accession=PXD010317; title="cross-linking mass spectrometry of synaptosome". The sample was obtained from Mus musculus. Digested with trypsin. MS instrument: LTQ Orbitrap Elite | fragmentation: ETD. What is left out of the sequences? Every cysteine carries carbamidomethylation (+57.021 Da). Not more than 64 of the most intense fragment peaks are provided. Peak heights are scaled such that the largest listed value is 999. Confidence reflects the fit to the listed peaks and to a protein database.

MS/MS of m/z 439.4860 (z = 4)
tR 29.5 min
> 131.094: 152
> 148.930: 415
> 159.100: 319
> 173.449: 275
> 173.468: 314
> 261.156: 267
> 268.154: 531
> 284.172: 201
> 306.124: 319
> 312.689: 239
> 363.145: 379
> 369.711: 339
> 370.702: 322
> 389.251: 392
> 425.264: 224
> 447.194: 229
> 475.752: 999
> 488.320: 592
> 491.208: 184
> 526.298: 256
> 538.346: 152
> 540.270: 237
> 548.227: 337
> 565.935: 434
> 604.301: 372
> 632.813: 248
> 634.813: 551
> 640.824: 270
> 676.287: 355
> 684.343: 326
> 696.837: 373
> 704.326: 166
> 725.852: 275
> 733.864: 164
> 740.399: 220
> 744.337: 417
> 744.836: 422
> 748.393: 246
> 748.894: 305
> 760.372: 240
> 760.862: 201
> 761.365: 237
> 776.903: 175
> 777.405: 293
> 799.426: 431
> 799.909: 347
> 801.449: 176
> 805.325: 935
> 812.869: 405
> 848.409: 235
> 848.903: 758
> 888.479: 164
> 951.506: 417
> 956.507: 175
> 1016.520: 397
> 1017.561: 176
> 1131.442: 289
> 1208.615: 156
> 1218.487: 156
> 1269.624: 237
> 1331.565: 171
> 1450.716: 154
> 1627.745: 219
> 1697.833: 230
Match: SVGKVEPSSQSPGRSPR
ID confidence: 98%
Other possibilities: nothing close
Mods: none
Chemical formula: C72H123N25O26
Calculated monoisotopic mass: 1753.9071 Da
Precursor error: +4.4 ppm
Bonds covered: 8 of 16
Residues whose order the peaks leave open: S1-V2, E6-S8, S11-P16
Peaks accounted for:
ion	m/z
z1	159.10
c3	261.16
z7^2	370.70
c4	389.25
c5	488.32
z12^2	634.81
z13^2	684.34
z7	740.40
z14^2	748.39
z14^2+i	748.89
z15^2	776.90
z15^2+i	777.41
c16^2	799.43
c8	801.45
c9	888.48
z12+H	1269.62